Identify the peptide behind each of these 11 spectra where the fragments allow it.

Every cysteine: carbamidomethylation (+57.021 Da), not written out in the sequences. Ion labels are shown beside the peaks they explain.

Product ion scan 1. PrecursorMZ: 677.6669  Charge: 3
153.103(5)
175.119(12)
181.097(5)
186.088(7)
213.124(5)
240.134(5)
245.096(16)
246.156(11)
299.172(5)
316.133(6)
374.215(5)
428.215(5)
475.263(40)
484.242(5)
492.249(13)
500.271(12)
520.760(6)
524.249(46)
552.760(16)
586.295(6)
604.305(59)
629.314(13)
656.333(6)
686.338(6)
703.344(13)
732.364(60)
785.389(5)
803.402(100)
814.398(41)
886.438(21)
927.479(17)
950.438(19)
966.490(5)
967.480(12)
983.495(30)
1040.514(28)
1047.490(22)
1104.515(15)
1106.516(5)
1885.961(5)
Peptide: none found

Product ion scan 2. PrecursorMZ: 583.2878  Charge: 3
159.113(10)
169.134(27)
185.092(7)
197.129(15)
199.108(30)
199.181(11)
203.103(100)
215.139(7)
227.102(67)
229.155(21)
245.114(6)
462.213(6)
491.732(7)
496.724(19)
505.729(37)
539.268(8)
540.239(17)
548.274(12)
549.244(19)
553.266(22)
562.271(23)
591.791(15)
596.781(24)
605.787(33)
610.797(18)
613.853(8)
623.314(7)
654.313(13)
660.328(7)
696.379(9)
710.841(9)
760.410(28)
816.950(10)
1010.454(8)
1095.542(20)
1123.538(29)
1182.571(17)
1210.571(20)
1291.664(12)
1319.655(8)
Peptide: none found

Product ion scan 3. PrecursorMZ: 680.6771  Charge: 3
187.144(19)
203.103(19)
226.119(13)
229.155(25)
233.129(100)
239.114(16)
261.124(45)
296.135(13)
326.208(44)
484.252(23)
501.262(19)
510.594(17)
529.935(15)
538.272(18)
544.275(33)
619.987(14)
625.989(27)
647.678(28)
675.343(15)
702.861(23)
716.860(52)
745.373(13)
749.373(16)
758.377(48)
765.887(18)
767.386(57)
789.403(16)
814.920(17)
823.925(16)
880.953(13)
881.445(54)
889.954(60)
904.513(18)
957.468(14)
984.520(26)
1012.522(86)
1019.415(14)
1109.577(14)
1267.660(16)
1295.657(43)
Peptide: no reliable match

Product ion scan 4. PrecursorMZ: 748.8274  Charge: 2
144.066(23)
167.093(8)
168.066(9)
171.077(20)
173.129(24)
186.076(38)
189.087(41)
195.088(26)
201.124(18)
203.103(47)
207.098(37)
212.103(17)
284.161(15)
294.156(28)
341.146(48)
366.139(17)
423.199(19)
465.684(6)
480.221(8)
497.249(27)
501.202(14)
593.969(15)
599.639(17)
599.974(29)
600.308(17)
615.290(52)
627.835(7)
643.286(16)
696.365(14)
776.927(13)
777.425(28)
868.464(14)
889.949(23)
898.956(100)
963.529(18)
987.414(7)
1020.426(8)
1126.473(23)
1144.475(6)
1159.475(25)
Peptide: no confident match

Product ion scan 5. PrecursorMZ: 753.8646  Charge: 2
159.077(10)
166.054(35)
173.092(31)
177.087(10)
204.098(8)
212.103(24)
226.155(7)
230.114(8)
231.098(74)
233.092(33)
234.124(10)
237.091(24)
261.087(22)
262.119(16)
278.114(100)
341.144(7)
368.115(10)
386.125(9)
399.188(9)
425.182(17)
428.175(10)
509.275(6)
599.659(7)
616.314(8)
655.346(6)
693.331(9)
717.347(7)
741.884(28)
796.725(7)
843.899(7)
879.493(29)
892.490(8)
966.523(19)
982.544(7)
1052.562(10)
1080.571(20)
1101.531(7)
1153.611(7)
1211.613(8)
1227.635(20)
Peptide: not identified

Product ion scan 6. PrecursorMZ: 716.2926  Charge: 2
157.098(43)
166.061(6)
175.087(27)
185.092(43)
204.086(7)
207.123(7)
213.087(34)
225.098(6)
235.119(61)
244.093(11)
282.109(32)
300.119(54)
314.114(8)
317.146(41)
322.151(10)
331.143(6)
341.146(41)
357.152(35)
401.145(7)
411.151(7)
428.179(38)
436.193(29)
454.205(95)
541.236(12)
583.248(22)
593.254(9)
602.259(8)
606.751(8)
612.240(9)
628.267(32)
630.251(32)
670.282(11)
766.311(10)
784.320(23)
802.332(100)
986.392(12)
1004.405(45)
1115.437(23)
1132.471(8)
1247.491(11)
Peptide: unknown

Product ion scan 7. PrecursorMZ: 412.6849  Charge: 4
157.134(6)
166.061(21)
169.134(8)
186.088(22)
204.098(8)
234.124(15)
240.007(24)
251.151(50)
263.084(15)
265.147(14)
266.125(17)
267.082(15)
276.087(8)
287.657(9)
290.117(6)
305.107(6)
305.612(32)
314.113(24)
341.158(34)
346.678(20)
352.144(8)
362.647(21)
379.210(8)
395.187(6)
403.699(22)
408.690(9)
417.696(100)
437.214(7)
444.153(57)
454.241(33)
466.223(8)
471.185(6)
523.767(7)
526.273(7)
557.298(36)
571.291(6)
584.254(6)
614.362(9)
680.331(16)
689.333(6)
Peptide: no confident match

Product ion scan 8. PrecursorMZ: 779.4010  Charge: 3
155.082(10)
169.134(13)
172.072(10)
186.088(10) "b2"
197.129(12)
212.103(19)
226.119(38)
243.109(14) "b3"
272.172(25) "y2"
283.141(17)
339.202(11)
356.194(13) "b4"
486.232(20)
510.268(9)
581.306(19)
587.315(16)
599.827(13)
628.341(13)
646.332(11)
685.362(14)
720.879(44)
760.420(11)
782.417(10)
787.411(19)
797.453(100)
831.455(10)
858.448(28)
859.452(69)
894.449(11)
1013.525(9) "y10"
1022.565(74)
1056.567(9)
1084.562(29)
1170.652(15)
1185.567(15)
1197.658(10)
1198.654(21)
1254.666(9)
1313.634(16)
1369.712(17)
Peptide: GQGLNVTPSMVAPAGLPAAMSNPR 85%
Modified residues: none
Order not shown by the fragments: G1-Q2, N5-A14, G15-N22, P23-R24

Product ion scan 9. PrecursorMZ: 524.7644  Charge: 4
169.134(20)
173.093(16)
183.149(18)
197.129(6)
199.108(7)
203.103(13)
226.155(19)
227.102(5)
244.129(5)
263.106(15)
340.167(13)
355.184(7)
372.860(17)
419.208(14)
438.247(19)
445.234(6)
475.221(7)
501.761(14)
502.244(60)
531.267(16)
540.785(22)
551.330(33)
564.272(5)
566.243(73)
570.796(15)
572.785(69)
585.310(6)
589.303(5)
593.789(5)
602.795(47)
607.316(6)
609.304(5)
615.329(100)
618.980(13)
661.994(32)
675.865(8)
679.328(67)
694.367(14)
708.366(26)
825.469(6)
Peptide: no reliable match

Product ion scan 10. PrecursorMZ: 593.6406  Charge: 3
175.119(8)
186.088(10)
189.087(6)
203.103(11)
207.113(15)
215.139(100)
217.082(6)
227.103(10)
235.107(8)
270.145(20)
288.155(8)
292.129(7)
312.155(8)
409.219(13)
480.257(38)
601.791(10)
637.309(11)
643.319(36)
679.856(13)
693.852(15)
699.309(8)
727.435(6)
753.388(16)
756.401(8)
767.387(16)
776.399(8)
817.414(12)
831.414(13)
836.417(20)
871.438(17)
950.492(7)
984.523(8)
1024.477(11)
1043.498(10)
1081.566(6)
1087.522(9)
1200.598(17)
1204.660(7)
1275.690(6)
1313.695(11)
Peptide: unassigned

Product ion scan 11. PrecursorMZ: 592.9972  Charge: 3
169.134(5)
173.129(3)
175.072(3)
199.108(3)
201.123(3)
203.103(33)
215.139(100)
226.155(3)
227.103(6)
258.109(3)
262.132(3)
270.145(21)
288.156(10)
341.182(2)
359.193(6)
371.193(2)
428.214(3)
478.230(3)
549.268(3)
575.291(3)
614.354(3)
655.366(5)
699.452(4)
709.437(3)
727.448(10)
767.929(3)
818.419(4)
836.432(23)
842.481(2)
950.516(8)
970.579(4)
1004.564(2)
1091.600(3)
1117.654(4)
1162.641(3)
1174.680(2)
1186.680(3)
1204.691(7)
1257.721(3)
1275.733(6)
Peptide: no confident match

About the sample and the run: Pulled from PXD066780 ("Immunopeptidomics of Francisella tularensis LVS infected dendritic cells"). The samples were not digested with a protease. Recorded on Q Exactive.